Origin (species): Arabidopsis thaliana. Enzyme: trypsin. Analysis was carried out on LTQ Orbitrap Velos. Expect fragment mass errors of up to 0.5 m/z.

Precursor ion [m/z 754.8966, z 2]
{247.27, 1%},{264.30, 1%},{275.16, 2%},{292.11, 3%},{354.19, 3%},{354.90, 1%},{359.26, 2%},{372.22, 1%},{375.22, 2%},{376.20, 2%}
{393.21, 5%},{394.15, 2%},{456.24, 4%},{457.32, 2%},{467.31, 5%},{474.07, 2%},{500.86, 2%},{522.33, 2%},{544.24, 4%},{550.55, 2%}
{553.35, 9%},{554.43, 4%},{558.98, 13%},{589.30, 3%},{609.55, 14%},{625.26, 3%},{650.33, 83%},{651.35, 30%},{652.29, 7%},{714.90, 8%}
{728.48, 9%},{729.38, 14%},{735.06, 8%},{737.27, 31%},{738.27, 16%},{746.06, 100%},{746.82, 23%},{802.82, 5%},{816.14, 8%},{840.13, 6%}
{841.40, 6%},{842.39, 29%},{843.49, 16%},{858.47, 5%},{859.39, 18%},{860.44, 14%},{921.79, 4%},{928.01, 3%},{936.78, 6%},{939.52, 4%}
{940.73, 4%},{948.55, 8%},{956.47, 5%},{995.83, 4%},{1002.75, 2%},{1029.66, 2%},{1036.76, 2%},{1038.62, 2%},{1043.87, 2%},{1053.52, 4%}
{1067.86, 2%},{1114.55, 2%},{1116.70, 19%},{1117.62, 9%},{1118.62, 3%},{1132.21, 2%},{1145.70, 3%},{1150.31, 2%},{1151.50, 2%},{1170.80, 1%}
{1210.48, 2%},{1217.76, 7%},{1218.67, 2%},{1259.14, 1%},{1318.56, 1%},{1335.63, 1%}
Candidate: QYTPAGQLPPPPSR, probability 0.99
Elemental formula: C68H105N19O20 | Backbone bonds with an ion: 7 of 13 | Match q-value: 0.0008 | Neutral mass: 1507.779 Da | Termini: one end was not made by the enzyme | Stretches of unproven order: Q1-Y2, P4-A5, G6-L8, P12-R14
Identified fragments:
- y3+, 359.26
- y4+, 456.24
- y5+, 553.35
- y6+, 650.33
- y9+, 948.55
- y11+, 1116.70
- y11++, 558.98
- y12+, 1217.76
- y12++, 609.55
- b2+, 292.11
- b3+, 393.21
- b8+, 859.39
- b9+, 956.47
- b10+, 1053.52
- b3-NH3+, 376.20
- b5-NH3+, 544.24
- b7-H2O+, 728.48
- b7-NH3+, 729.38
- b8-H2O+, 841.40
- b8-NH3+, 842.39
- b9-NH3+, 939.52
- parent-H2O++, 746.06
- y5+ isotope, 554.43
- y6+ isotope, 651.35
- b8-NH3+ isotope, 843.49
- y11+ isotope, 1117.62
- y12+ isotope, 1218.67